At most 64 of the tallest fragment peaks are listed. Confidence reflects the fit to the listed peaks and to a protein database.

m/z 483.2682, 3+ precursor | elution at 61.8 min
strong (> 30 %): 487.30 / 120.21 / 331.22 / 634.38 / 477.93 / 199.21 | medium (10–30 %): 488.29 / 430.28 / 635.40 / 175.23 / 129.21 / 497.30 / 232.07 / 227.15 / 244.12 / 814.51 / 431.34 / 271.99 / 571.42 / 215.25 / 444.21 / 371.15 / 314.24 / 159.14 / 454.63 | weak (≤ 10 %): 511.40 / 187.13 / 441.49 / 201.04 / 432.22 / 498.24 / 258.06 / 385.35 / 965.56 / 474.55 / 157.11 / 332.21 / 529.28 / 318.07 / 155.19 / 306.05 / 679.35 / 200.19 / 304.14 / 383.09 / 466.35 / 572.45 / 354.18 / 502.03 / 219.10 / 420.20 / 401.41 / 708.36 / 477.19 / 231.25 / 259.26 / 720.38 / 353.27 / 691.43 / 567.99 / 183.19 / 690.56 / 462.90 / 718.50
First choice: IITGVSGGEFGVVGR [0.99]
Molecular formula: C64H106N18O20
Calculated monoisotopic mass: 1446.7831 Da
Precursor mass error: -0.2 ppm
Matched intensity: 53%
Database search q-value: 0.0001
Order not shown by the fragments: T3-G4, V5-S6, G7-E9
Ions assigned: Imm-F = 120.21, y1-H2O = 157.11, y1 = 175.23, a2 = 199.21, b2 = 227.15, y2 = 232.07, y5++ = 244.12, y3 = 331.22, b4 = 385.35, y4 = 430.28, b5-H2O = 466.35, y5 = 487.30, y5 13C = 488.29, b6 = 571.42, y6 = 634.38, b9 = 814.51

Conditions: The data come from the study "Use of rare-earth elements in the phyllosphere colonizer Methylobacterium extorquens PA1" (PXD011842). Source organism: Methylorubrum extorquens PA1. Protein digestion was performed with trypsin. The instrument was Orbitrap Fusion, and the fragmentation method was HCD. The fragment scans are low resolution (about ±0.5 m/z).